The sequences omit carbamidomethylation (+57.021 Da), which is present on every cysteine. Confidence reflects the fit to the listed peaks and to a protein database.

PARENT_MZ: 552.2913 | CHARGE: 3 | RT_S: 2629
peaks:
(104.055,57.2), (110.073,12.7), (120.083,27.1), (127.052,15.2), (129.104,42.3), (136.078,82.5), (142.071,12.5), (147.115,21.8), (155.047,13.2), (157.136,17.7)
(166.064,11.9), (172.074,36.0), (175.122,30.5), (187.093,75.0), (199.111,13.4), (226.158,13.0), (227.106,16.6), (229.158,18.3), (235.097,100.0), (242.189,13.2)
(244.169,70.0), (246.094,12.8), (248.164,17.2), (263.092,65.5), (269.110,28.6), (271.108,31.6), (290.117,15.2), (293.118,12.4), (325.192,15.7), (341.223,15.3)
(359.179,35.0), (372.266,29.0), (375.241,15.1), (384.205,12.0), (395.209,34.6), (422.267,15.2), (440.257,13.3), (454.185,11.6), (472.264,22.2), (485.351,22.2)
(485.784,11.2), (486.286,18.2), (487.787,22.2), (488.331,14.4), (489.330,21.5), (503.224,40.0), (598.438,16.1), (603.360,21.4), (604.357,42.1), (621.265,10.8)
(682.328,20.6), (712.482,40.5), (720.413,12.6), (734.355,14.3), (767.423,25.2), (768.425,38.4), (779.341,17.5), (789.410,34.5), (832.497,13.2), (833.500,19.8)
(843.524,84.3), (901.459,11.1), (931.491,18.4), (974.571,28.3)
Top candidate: AGKDYFLAPDDTITK [90%]
PTMs: none | Molecular formula: C75H115N17O25 | Calculated mass: 1653.8250 Da | Precursor mass error: +16.3 ppm | Matched intensity: 16% | Neutral mass: 1653.852 Da
Peak labels: y(1) +K at 147.115, y(2) +T at 248.164, y(7) at 789.410, y(7)^2 at 395.209, b(6) at 682.328, y(1)-H2O at 129.104, immonium F at 120.083, immonium Y at 136.078

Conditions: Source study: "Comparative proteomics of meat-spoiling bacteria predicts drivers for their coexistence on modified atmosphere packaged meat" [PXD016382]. Conditions of this sample: material: bacterial cells; medium: meat simulation medium; time: exponential growth phase. Enzymatic digestion was performed using trypsin. Instrument used: Q Exactive HF-X. Fragmentation used: HCD.